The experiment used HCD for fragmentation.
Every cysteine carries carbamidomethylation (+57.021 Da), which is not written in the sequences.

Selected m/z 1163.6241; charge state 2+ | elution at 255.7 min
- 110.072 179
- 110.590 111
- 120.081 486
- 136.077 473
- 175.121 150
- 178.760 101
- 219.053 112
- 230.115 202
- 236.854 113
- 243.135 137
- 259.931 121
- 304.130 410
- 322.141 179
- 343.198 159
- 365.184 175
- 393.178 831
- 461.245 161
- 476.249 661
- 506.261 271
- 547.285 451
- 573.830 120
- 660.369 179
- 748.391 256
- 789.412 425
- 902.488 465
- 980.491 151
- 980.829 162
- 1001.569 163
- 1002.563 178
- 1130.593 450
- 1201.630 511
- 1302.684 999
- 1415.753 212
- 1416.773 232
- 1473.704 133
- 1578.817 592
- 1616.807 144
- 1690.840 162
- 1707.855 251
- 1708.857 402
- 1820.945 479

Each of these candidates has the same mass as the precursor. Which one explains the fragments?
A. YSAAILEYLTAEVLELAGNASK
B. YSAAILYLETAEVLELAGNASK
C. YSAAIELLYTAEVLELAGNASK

YSAAILEYLTAEVLELAGNASK, option A. Matching the b and y ions to the spectrum gives 17 for A, 14 for B and 15 for C.

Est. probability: 99%
Fragment ions: 136.077 -> Imm-Y, 230.115 -> int SAA, 243.135 -> int LE, 304.130 -> b3-H2O, 322.141 -> b3, 343.198 -> int SAAI, 365.184 -> a4, 393.178 -> b4, 476.249 -> y5, 506.261 -> b5, 547.285 -> y6, 660.369 -> y7, 748.391 -> b7, 789.412 -> y8, 902.488 -> y9, 1001.569 -> y10, 1130.593 -> y11, 1201.630 -> y12, 1302.684 -> y13, 1415.753 -> y14, 1578.817 -> y15, 1690.840 -> y16-NH3, 1707.855 -> y16, 1708.857 -> y16 iso1, 1820.945 -> y17